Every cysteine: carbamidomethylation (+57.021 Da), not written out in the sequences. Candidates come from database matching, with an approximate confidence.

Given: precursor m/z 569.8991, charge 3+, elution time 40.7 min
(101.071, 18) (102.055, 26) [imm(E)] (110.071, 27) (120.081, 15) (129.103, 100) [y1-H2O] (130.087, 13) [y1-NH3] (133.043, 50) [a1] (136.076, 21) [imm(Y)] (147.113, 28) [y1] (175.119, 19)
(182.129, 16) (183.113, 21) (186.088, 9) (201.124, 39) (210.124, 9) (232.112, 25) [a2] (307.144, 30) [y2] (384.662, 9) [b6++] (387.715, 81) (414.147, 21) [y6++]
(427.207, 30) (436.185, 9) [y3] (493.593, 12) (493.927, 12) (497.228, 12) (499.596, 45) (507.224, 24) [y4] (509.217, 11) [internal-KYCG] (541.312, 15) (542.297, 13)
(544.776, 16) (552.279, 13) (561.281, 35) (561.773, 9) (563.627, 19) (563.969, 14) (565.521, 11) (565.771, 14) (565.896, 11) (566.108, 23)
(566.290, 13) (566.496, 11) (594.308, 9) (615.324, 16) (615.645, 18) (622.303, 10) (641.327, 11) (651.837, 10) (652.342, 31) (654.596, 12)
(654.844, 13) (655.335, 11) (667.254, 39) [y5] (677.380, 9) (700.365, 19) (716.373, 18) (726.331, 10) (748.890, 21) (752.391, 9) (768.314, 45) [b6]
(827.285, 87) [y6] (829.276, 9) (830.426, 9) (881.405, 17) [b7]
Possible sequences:
- CVKYCGICCAECK: almost certain, 99%
Elemental formula: C67H110N20O22S5 | Theoretical neutral mass: 1706.6707 Da | Precursor error: +2.8 ppm | Intensity explained: 40% | Cleavages seen: 7 of 12

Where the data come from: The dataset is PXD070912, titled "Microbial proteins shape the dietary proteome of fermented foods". Sample conditions: material: tempeh; extract: SDS lysate, S-Trap tryptic peptides. Protease for the digest: trypsin. The instrument was Orbitrap Exploris 480, and the fragmentation method was HCD.